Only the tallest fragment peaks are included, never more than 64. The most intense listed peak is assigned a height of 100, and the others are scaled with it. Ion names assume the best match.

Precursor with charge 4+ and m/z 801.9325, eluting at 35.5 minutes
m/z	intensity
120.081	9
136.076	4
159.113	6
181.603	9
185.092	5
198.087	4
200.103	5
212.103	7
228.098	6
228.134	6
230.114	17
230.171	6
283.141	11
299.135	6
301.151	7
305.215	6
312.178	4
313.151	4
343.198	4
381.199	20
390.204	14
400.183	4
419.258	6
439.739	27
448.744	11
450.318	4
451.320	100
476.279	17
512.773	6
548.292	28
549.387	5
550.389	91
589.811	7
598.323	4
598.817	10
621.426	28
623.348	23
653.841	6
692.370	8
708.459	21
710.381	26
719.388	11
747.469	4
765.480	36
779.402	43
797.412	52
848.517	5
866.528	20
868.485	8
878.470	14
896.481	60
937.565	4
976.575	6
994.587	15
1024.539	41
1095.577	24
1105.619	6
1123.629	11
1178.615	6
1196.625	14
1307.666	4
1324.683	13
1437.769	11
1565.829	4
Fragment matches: y1 = 451.320, y2 = 550.389, y3 = 621.426, y4 = 708.459, y5 = 765.480, y6 = 866.528, y7 = 937.565, y8 = 994.587, y9 = 1123.629, b1 = 419.258, b2 = 476.279, b3 = 623.348, b4 = 710.381, b5 = 797.412, b6 = 896.481, b7 = 1024.539, b8 = 1095.577, b9 = 1196.625, b10 = 1324.683, b11 = 1437.769, b12 = 1565.829, y5-H2O = 747.469, y6-H2O = 848.517, y8-H2O = 976.575, y9-H2O = 1105.619, b4-H2O = 692.370, b5-H2O = 779.402, b6-H2O = 878.470, b9-H2O = 1178.615, b10-NH3 = 1307.666, a6 = 868.485, int QA = 200.103, int TQ-H2O = 212.103, int VQ = 228.134, int TQ = 230.114, int QAT-H2O = 283.141, int QAT = 301.151, int TQL = 343.198, imm(F) = 120.081, whole tag = 305.215
Proposed sequence: (tmtpro)-NGFSSVQATQLQTTQSVEGATGSAVK(tmtpro)
Chance of being right: 0.98
Modified residues: a TMTpro tag on the N-terminus and a TMTpro tag on K26 | Precursor error: +2.8 ppm | Share of listed intensity explained: 79% | Bonds covered: 21 of 25 | Order not fixed by the main ion series: T13-V17

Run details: The specimen is from Mus musculus. Recorded for this sample: multiplex: pooled TMTpro-16plex channels of mixed experimental conditions. Enzyme used for proteolysis: trypsin. Data were collected with HCD fragmentation on Orbitrap Eclipse.